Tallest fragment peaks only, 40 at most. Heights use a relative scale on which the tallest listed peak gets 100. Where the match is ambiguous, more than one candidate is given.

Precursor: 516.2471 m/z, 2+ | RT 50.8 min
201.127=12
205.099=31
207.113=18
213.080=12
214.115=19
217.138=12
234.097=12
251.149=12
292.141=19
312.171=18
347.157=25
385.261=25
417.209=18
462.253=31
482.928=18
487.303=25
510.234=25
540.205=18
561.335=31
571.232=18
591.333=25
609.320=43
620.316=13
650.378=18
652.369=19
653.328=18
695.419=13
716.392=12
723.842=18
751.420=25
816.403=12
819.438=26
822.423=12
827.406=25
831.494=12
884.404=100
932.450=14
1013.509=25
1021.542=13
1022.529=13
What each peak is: b2 205.099, y4 462.253, y5 609.320, y7 827.406, y8 884.404
Candidate sequences:
1. FGSMFTVDK - 0.98
Calculated mass: 1030.4794 Da; Error: +0.3 ppm; Explained intensity: 27%; Cleavages seen: 4 of 8; Precursor neutral mass: 1030.480 Da; Residues the ladder does not order: S3-M4, T6-K9

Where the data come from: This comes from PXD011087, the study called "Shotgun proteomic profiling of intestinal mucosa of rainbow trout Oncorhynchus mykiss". Material from Oncorhynchus mykiss was analysed. Rainbow trout were bath-exposed to Yersinia ruckeri biotype 1 (CSF007-82) or biotype 2 (A7959-11), or mock-exposed to sterile broth, and the posterior intestinal mucosa was sampled to profile proteome changes. Pools of three fish form three biological replicates per group; these runs are the information-dependent acquisition runs at 3 days post exposure. Conditions of this sample: material: posterior intestinal mucosa; treatment: mock exposure (sterile tryptic soya broth); time: 3 days post exposure; extract: FASP tryptic digest. Digestion of the proteins employed trypsin. The instrument was TripleTOF 5600.